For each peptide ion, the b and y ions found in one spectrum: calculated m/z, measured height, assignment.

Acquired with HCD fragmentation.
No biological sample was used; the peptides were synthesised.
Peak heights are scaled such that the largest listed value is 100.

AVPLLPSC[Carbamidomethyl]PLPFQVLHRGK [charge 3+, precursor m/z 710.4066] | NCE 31
	171.113:3% (b2)
	268.166:3% (b3)
	360.235:4% (y3)
	381.250:3% (b4)
	494.334:2% (b5)
	497.294:6% (y4)
	541.317:6% (y9 2+)
	610.378:6% (y5)
	646.385:9% (y11 2+)
	709.447:5% (y6)
	726.401:9% (y12 2+)
	769.917:6% (y13 2+)
	818.443:100% (y14 2+)
	837.505:3% (y7)
	874.985:26% (y15 2+)
	931.527:4% (y16 2+)
	980.053:8% (y17 2+)
	1081.626:19% (y9)
	1291.763:10% (y11)

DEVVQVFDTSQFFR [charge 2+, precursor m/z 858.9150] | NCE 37
	175.119:16% (y1)
	245.077:100% (b2)
	322.187:6% (y2)
	344.145:49% (b3)
	443.214:8% (b4)
	469.256:6% (y3)
	571.272:3% (b5)
	597.314:4% (y4)
	670.341:1% (b6)
	684.346:9% (y5)
	785.394:41% (y6)
	900.421:15% (y7)
	1047.489:40% (y8)
	1146.558:25% (y9)
	1274.616:15% (y10)
	1373.685:8% (y11)

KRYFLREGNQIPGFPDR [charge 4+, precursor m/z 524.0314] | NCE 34
	175.119:16% (y1)
	344.674:19% (y6 2+)
	387.199:11% (y3)
	388.881:3% (b9 3+)
	431.567:4% (b10 3+)
	525.796:3% (b8 2+)
	534.267:5% (y4)
	582.817:46% (b9 2+)
	646.847:100% (b10 2+)
	688.341:95% (y6)
	703.389:8% (b11 2+)
	780.426:3% (b13 2+)

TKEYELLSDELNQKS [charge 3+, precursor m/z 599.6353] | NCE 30
	106.050:20% (y1)
	230.150:13% (b2)
	234.145:20% (y2)
	326.153:3% (b5 2+)
	359.193:8% (b3)
	362.203:10% (y3)
	382.695:9% (b6 2+)
	417.204:3% (y7 2+)
	439.237:8% (b7 2+)
	460.720:7% (y8 2+)
	476.246:39% (y4)
	482.753:4% (b8 2+)
	522.256:7% (b4)
	540.266:4% (b9 2+)
	589.330:37% (y5)
	651.298:40% (b5)
	718.373:28% (y6)
	764.383:100% (b6)
	833.400:32% (y7)
	846.428:36% (b14 2+)
	848.425:6% (y14 2+)
	877.467:23% (b7)
	920.432:71% (y8)
	1033.516:8% (y9)
	1079.526:7% (b9)
	1208.568:7% (b10)

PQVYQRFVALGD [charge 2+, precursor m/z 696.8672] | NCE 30
	134.045:6% (y1)
	191.066:22% (y2)
	226.119:100% (b2)
	304.150:13% (y3)
	325.187:32% (b3)
	375.187:6% (y4)
	386.709:10% (b6 2+)
	460.243:30% (b7 2+)
	488.250:9% (b4)
	509.777:32% (b8 2+)
	545.296:72% (b9 2+)
	601.838:16% (b10 2+)
	630.348:5% (b11 2+)
	905.484:14% (y8)
	919.478:6% (b7)
	1018.547:21% (b8)
	1068.547:45% (y9)
	1089.584:35% (b9)
	1167.616:68% (y10)
	1202.668:7% (b10)
	1295.674:15% (y11)

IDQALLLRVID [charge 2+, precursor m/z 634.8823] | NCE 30
	229.118:31% (b2)
	247.129:16% (y2)
	357.177:51% (b3)
	428.214:46% (b4)
	462.287:37% (b8 2+)
	502.298:49% (y4)
	511.821:53% (b9 2+)
	541.298:21% (b5)
	615.382:72% (y5)
	654.382:7% (b6)
	728.466:100% (y6)
	841.551:91% (y7)
	912.588:70% (y8)
	923.567:21% (b8)
	1022.636:46% (b9)
	1040.646:21% (y9)
	1155.673:27% (y10)

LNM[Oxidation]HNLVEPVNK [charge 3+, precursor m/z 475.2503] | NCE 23
	147.113:5% (y1)
	228.134:10% (b2)
	229.142:21% (y4 2+)
	261.156:21% (y2)
	293.663:2% (y5 2+)
	313.639:16% (b5 2+)
	343.198:4% (y6 2+)
	360.224:3% (y3)
	370.181:46% (b6 2+)
	399.740:1% (y7 2+)
	419.716:24% (b7 2+)
	456.761:1% (y8 2+)
	457.277:100% (y4)
	484.237:25% (b8 2+)
	512.229:5% (b4)
	525.291:7% (y9 2+)
	532.763:3% (b9 2+)
	582.298:1% (b10 2+)
	586.320:88% (y5)
	598.808:33% (y10 2+)
	626.271:19% (b5)
	639.319:3% (b11 2+)
	655.830:86% (y11 2+)
	685.388:45% (y6)
	739.356:31% (b6)
	798.472:5% (y7)
	838.424:11% (b7)
	912.515:3% (y8)
	967.467:7% (b8)

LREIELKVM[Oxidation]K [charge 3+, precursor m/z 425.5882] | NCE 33
	147.113:20% (y1)
	200.121:2% (b3 2+)
	261.159:6% (y4 2+)
	270.192:9% (b2)
	294.148:17% (y2)
	317.701:12% (y5 2+)
	321.184:2% (b5 2+)
	393.217:34% (y3)
	399.235:37% (b3)
	441.774:1% (b7 2+)
	491.308:10% (b8 2+)
	512.319:42% (b4)
	521.312:22% (y4)
	564.826:1% (b9 2+)
	581.337:1% (y9 2+)
	634.396:9% (y5)
	641.362:100% (b5)
	754.446:31% (b6)
	763.438:2% (y6)
	882.541:8% (b7)

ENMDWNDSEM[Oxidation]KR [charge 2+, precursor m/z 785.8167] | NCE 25
	175.119:30% (y1)
	244.093:67% (b2)
	303.214:9% (y2)
	375.133:14% (b3)
	450.249:18% (y3)
	490.160:39% (b4)
	541.240:59% (y8 2+)
	579.292:10% (y4)
	598.754:40% (y9 2+)
	664.274:81% (y10 2+)
	666.324:68% (y5)
	676.240:18% (b5)
	721.295:43% (y11 2+)
	781.351:48% (y6)
	790.282:9% (b6)
	895.394:100% (y7)
	905.309:17% (b7)
	992.341:3% (b8)
	1081.473:89% (y8)
	1121.384:4% (b9)
	1196.500:57% (y9)
	1327.541:21% (y10)
	1396.514:3% (b11)

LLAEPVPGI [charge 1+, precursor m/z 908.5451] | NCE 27
	227.175:9% (b2)
	286.176:100% (y3)
	298.213:11% (b3)
	385.245:2% (y4)
	427.255:33% (b4)
	482.297:32% (y5)
	524.308:16% (b5)
	611.340:4% (y6)
	623.376:68% (b6)
	682.377:2% (y7)
	720.429:2% (b7)
	777.451:2% (b8)

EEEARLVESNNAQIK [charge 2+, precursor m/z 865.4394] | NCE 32
	147.113:70% (y1)
	259.092:12% (b2)
	260.197:74% (y2)
	388.255:25% (y3)
	459.293:24% (y4)
	615.273:30% (b5)
	636.297:45% (b11 2+)
	671.815:42% (b12 2+)
	728.357:15% (b6)
	735.845:23% (b13 2+)
	736.397:27% (y13 2+)
	774.410:35% (y7)
	800.918:17% (y14 2+)
	827.426:67% (b7)
	903.453:23% (y8)
	956.468:71% (b8)
	1043.500:30% (b9)
	1115.605:15% (y10)
	1157.543:36% (b10)
	1271.586:31% (b11)
	1342.623:83% (b12)
	1470.682:100% (b13)
	1583.766:29% (b14)

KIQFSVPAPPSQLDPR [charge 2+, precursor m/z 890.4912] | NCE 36
	175.119:9% (y1)
	272.172:100% (y2)
	370.245:2% (b3)
	604.345:2% (b5)
	703.414:4% (b6)
	909.479:7% (y8)
	980.516:2% (y9)
	1077.569:32% (y10)
	1176.637:2% (y11)
	1263.669:3% (y12)
	1410.738:2% (y13)

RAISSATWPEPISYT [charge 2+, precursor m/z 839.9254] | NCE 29
	120.066:2% (y1)
	283.129:15% (y2)
	341.230:3% (b3)
	370.161:6% (y3)
	437.233:14% (b8 2+)
	485.759:3% (b9 2+)
	515.294:2% (b5)
	550.280:3% (b10 2+)
	580.298:44% (y5)
	586.331:7% (b6)
	598.807:14% (b11 2+)
	655.349:3% (b12 2+)
	687.378:24% (b7)
	698.865:2% (b13 2+)
	709.340:1% (y6)
	806.393:19% (y7)
	873.458:93% (b8)
	970.510:3% (b9)
	992.472:6% (y8)
	1099.553:100% (b10)
	1196.606:1% (b11)
	1309.690:27% (b12)
	1396.722:13% (b13)

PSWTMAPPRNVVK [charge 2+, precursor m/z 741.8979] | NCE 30
	147.113:14% (y1)
	185.092:9% (b2)
	246.181:10% (y2)
	371.171:9% (b3)
	459.293:1% (y4)
	472.219:16% (b4)
	556.816:3% (y10 2+)
	569.777:7% (b10 2+)
	603.260:10% (b5)
	615.394:2% (y5)
	619.311:18% (b11 2+)
	649.856:18% (y11 2+)
	668.845:9% (b12 2+)
	674.297:14% (b6)
	693.372:13% (y12 2+)
	712.446:4% (y6)
	771.349:2% (b7)
	809.499:100% (y7)
	880.536:46% (y8)
	1011.577:25% (y9)
	1112.625:33% (y10)
	1237.615:7% (b11)
	1298.704:6% (y11)
	1336.683:7% (b12)
	1385.736:5% (y12)